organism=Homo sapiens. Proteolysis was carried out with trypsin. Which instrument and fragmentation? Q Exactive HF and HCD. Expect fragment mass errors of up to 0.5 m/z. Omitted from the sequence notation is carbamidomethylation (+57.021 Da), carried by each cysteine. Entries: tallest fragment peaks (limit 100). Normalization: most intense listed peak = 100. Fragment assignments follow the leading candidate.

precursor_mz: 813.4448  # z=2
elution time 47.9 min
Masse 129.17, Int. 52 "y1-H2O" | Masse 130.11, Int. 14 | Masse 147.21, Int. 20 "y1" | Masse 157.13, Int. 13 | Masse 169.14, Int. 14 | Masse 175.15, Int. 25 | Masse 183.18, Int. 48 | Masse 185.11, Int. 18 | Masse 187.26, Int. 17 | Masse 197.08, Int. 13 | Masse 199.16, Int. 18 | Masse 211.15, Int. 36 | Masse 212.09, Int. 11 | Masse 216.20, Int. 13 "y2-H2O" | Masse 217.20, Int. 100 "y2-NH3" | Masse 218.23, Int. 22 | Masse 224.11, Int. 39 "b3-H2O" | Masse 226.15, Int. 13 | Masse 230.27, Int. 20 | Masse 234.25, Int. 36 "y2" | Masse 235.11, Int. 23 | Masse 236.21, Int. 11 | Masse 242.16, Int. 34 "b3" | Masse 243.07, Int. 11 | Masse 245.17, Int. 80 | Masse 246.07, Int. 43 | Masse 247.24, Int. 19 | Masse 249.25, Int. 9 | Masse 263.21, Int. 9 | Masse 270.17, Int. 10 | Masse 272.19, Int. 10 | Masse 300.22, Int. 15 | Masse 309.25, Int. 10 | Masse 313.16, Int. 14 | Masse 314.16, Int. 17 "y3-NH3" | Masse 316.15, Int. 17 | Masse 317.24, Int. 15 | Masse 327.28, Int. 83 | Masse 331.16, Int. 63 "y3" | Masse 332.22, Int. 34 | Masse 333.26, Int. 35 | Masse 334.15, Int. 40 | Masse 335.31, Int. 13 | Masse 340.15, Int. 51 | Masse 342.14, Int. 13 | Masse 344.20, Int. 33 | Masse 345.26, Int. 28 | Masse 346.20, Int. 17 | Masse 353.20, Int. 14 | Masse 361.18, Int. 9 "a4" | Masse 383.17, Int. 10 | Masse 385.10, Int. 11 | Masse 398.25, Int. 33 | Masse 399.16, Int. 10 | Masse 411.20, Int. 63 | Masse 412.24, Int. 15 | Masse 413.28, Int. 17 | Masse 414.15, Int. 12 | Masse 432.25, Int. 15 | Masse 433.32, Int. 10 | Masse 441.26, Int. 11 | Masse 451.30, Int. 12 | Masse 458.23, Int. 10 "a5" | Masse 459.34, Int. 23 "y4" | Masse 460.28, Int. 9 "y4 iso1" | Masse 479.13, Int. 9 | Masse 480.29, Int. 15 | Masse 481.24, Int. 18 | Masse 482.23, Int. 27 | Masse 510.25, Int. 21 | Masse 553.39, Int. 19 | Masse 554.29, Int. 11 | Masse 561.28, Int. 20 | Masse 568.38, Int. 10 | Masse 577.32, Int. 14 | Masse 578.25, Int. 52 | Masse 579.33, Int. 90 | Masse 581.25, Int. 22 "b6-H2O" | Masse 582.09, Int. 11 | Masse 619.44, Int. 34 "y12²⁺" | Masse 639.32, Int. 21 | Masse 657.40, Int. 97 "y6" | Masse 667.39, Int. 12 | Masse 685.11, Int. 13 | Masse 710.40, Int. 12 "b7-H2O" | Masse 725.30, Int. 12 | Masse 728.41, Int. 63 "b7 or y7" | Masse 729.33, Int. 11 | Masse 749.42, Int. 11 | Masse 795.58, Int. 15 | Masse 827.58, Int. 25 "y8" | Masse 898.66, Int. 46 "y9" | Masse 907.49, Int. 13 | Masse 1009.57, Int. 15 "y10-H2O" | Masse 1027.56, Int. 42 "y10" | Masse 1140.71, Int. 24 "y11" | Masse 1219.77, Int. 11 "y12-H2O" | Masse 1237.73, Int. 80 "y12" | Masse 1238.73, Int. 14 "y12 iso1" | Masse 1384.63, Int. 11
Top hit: GSPFPLEAVAPTKPSK - 99%
Modified residues: none
Intensity explained: 36%
Protein's organism: Homo sapiens
Precursor neutral mass: 1624.875 Da
Residues whose order the peaks leave open: G1-P3, V9-A10, P11-T12